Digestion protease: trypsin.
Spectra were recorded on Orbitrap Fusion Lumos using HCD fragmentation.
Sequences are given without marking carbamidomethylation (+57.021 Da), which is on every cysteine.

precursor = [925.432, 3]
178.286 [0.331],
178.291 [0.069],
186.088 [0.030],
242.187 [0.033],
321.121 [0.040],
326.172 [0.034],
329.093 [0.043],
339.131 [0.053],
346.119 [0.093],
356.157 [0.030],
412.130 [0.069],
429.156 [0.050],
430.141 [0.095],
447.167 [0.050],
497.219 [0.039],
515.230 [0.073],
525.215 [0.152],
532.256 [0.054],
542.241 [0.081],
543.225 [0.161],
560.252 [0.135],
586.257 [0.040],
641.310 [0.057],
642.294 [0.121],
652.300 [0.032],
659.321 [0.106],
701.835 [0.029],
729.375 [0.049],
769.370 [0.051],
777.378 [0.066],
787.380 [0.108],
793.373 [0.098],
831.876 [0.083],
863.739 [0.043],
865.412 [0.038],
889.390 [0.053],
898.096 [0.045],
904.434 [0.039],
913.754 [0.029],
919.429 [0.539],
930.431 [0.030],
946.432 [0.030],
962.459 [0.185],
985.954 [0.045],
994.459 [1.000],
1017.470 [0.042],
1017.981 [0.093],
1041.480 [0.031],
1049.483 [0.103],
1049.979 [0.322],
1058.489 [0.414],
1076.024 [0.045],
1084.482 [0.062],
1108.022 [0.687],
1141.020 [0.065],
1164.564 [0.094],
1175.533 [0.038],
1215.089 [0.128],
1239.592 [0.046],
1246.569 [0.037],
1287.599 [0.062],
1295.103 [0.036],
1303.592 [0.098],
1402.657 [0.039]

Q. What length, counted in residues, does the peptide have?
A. It has 25 residues.

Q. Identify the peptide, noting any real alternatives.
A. QGCTIVQPLDMEVGAGTSHPM[+15.9949]TCLR, high, 99%

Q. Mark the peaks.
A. 186.088 b2 | 326.172 internal PLD | 329.093 b3-NH3 | 346.119 b3 | 429.156 b4-H2O | 430.141 b4-NH3 | 447.167 b4 | 532.256 y4-NH3 | 542.241 b5-H2O | 543.225 b5-NH3 | 560.252 b5 | 586.257 internal PLDME | 641.310 b6-H2O | 642.294 b6-NH3 | 652.300 y12²⁺ | 659.321 b6 | 701.835 y13²⁺ | 729.375 y6-CH4SO | 769.370 b7-H2O | 787.380 b7 | 793.373 y6 | 831.876 y15²⁺ | 863.739 y23³⁺ | 889.390 y16²⁺ | 919.429 precursor-H2O³⁺ | 930.431 y7 | 962.459 y18-CH4SO²⁺ | 985.954 y18-NH3²⁺ | 994.459 y18²⁺ | 1017.470 y8 | 1049.483 y19-H2O²⁺ | 1049.979 y19-NH3²⁺ | 1058.489 y19²⁺ | 1076.024 y20-CH4SO²⁺ | 1108.022 y20²⁺ | 1164.564 y21²⁺ | 1175.533 y10 | 1215.089 y22²⁺ | 1239.592 y12-CH4SO | 1246.569 y11 | 1295.103 y23²⁺ | 1303.592 y12 | 1402.657 y13